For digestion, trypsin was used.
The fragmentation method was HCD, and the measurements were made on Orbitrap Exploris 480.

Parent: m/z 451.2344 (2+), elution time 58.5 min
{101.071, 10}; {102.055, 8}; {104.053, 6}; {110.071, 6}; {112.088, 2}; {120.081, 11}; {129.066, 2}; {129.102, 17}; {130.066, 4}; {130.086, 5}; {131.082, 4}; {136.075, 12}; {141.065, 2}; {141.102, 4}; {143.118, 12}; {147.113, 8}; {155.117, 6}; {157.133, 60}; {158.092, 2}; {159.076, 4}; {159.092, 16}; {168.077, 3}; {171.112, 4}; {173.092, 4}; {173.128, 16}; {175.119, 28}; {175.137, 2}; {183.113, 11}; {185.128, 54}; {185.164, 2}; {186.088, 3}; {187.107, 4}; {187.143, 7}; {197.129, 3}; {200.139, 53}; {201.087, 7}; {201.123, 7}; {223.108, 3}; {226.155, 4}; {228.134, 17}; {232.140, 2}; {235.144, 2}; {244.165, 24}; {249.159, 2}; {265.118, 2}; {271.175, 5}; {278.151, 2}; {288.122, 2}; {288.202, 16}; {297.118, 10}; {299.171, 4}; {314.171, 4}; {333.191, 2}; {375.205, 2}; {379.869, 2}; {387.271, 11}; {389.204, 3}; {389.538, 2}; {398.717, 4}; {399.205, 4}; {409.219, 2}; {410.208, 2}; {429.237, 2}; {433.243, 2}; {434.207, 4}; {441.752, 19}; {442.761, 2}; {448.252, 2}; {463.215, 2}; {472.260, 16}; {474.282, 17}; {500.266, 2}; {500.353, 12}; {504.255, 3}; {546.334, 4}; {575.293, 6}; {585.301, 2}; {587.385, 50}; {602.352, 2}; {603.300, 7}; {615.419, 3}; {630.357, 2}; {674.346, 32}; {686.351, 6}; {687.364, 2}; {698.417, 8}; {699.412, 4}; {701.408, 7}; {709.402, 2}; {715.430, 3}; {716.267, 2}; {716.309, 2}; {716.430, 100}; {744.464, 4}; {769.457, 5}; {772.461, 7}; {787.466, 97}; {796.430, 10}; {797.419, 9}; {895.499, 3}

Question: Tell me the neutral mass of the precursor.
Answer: With 1.00728 as the proton mass, (m/z − 1.00728) × 2 = 900.454 Da.

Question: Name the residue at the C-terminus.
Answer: K, that is, lysine.

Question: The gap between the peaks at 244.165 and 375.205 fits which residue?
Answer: That is a gap of 131.040, so it matches methionine (M) (residue mass 131.040).

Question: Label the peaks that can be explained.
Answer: 147.11 -> y1 | 244.17 -> y2 | 375.21 -> y3 | 472.26 -> y4 | 603.30 -> y5 | 228.13 -> b2 | 299.17 -> b3 | 129.10 -> y1-H2O | 130.09 -> y1-NH3 | 226.16 -> y2-H2O | 200.14 -> a2 | 271.18 -> a3 | 104.05 -> imm. M

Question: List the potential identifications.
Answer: NLAMPMPK
Estimated probability: 99%
Probable second peptide in the scan: IAESLVLR [z=2] - 175.12 -> y1 | 185.13 -> b2 | 288.20 -> y2 | 314.17 -> b3 | 387.27 -> y3 | 500.35 -> y4 | 587.39 -> y5 | 716.43 -> y6 | 787.47 -> y7